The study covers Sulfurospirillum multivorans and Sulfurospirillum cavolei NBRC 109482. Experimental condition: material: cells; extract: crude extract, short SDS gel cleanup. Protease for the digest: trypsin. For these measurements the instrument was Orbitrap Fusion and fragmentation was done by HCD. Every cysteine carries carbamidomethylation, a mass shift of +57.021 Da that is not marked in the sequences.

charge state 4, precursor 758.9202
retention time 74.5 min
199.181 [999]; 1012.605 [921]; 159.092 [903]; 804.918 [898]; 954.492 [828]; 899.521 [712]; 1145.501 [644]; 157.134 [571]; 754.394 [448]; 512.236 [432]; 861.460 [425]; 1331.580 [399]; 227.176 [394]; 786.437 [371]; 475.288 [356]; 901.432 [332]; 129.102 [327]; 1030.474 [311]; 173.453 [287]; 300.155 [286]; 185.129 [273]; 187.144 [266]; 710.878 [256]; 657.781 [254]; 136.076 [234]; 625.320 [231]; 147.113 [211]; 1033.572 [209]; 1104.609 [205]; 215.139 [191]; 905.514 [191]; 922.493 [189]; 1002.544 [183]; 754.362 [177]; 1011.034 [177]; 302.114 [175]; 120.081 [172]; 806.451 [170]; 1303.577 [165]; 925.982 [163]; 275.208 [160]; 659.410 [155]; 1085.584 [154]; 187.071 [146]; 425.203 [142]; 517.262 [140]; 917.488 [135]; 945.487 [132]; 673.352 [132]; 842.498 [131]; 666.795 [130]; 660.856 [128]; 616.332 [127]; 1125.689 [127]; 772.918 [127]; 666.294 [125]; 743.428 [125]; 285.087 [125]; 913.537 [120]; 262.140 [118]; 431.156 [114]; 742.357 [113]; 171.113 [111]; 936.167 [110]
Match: LISSDKVVGIIGELTSTNTAQVM[+15.9949]AIAEKK
Conf.: 99%
Mods: oxidation on M23
Molecular formula: C131H230N34O45S
Precursor mass error: +1.4 ppm
Matched intensity: 56%
Organism: Sulfurospirillum multivorans
Precursor neutral mass: 3031.652 Da
Interpreted peaks:
129.102	y1-H2O
147.113	y1
171.113	internal-GI
187.071	internal-GE
187.144	internal-LT-CO
199.181	a2
215.139	internal-LT
227.176	b2
275.208	y2
300.155	internal-IGE
475.288	y4
659.410	y6
710.878	y13 2+
743.428	b7
754.394	y14 2+
772.918	y15-CH4SO 2+
804.918	y15 2+
806.451	y7
842.498	b8
861.460	y16 2+
899.521	b9
905.514	y8
922.493	y18-CH4SO 2+
925.982	y17 2+
936.167	y27 3+
945.487	y18-H2O 2+
954.492	y18 2+
1011.034	y19 2+
1012.605	b10
1033.572	y9
1104.609	y10
1125.689	b11
Another precursor seems to contribute: ALWDEFEISYDK, charge 2, m/z 758.35; its peaks: b2 185.129, y2 262.140, y3 425.203, y4 512.236, y5 625.320, y6 754.362, y7 901.432, y8 1030.474, y9 1145.501, y10 1331.580